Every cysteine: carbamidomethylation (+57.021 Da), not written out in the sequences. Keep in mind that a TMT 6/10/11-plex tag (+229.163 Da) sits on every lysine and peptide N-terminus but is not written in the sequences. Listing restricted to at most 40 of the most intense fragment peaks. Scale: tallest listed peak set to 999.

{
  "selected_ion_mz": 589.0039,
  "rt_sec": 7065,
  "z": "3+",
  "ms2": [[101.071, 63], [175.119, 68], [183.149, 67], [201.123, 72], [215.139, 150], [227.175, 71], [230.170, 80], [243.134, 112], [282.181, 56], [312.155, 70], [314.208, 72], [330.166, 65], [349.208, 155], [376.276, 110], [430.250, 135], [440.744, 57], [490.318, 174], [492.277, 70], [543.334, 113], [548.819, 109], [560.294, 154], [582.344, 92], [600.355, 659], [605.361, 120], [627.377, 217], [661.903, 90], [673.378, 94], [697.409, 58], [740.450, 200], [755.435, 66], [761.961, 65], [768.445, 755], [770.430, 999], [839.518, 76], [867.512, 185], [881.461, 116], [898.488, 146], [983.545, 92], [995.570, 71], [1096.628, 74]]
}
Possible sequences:
1. AELGPAVQPLAWQR | 0.99
Mods: only the fixed ones; Cleavages seen: 10 of 13; Taxon: Felis catus; Residues the ladder does not order: A1-E2, A11-Q13
Identified fragments:
  770.430 y6
  768.445 b6
  600.355 b4
  740.450 a6
  867.512 b7
  560.294 y4
  215.139 internal EL-CO
  898.488 y7
  430.250 b2
  881.461 y7-NH3
  543.334 b3
  243.134 internal EL
  673.378 y5
  582.344 b4-H2O
  230.170 cleaved tag
  839.518 a7
  995.570 b8
  175.119 y1
  101.071 immonium Q
  697.409 b5
  282.181 internal PLA

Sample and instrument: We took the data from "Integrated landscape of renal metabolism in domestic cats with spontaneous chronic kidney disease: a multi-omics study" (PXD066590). This sample is of Felis catus origin. Sample conditions: material: kidney medulla. Cleaved with trypsin. Mass spectrometer used: Orbitrap Fusion Lumos.